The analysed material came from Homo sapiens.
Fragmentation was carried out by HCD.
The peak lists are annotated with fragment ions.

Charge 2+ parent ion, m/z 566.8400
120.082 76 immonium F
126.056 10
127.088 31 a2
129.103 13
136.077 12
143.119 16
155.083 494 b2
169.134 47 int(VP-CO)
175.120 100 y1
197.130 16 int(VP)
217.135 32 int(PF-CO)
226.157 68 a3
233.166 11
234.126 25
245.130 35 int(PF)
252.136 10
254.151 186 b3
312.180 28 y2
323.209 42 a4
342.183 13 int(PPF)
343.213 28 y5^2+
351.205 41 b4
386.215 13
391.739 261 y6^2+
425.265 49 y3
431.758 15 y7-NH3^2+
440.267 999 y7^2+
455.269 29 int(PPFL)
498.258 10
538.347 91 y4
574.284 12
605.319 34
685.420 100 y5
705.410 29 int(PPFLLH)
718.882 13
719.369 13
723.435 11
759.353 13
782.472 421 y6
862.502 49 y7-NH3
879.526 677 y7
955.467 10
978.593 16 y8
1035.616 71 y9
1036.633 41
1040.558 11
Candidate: PGVPPFLLHR
ID confidence: secure
Other possibilities: none in contention
Molecular formula: C55H85N15O11; Mass error: +9.0 ppm; Bond coverage: 9 of 9; Taxon: Homo sapiens; Neutral mass: 1131.665 Da